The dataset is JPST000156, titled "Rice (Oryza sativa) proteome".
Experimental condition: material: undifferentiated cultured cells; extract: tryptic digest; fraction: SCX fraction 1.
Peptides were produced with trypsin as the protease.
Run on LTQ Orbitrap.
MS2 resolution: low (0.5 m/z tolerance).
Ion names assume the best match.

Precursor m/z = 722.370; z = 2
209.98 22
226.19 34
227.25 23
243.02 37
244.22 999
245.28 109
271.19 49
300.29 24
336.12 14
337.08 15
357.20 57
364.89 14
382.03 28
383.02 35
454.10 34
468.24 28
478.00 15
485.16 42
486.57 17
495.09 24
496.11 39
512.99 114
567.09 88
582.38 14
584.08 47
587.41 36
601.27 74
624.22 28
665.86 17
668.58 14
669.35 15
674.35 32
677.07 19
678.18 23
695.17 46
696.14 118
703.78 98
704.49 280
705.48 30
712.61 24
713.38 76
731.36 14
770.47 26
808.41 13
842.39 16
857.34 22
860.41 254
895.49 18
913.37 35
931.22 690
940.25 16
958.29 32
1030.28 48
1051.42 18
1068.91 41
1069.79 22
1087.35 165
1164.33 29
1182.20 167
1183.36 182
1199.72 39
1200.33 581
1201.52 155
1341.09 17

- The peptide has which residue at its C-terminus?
  Lysine, K.

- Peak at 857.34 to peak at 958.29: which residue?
  The match is threonine (T): gap 100.95, residue mass 101.05.

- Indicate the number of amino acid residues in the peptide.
  Residue count: 14.

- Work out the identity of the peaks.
  y2 244.22; y5 587.41; y6 674.35; y8 860.41; y9 931.22; y10 1030.28; y12(2+) 601.27; b2 243.02; b5 512.99; b6 584.08; b8 770.47; b9 857.34; b10 958.29; b12 1200.33; y4-18 468.24; y9-18 913.37; b5-18 495.09; b5-17 496.11; b6-17 567.09; b7-18 695.17; b7-17 696.14; b12-18 1182.20; a5 485.16; y11 or b11 1087.35; b12-17 or y12-18 1183.36

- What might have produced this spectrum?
  IENGVAEGSTEIPK (confident, 99%)

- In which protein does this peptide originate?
  CAF17 C-terminal domain-containing protein (OsJ_20031, B9FRD2), residues 449 to 462; the same sequence is also encoded elsewhere (other genes: 1).